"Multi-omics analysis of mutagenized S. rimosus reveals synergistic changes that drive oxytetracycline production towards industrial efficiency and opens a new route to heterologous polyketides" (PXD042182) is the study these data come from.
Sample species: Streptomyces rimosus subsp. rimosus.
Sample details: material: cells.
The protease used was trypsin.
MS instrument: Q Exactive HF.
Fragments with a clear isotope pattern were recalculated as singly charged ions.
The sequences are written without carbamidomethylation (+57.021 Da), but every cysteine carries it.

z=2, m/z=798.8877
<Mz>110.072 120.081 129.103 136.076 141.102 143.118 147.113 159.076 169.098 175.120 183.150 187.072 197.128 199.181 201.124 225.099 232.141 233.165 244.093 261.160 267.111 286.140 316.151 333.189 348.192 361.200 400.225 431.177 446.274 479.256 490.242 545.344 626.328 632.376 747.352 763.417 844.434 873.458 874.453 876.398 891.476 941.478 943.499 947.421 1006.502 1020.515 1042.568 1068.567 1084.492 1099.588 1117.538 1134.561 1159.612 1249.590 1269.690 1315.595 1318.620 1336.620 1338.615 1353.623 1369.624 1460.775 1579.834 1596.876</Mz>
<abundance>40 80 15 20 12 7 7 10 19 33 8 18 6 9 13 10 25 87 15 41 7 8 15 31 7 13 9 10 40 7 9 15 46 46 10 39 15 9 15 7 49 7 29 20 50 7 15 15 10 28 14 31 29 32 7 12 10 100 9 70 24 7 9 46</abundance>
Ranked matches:
1. FLSDQDQMSVLTGR, 99%
Formula: C67H109N19O24S
Mass error: -0.3 ppm
Intensity explained: 55%
Protein: SPFH domain / Band 7 family protein (SRIMR7_17905, A0ABY3Z2F7)
Protein positions: 92-105
Order not fixed by the main ion series: F1-L2
Fragment matches: 1336.620 is y12; 233.165 is a2; 120.081 is imm. F; 1006.502 is y9; 891.476 is y8; 632.376 is y6; 261.160 is b2; 446.274 is y4; 763.417 is y7; 175.120 is y1; 1249.590 is y11; 1134.561 is y10; 333.189 is y3; 232.141 is y2; 316.151 is int(LSD); 545.344 is y5; 874.453 is y8-NH3; 244.093 is int(DQ); 1117.538 is y10-NH3; 201.124 is int(LS); 159.076 is int(TG); 1318.620 is y12-H2O; 873.458 is y8-H2O; 348.192 is b3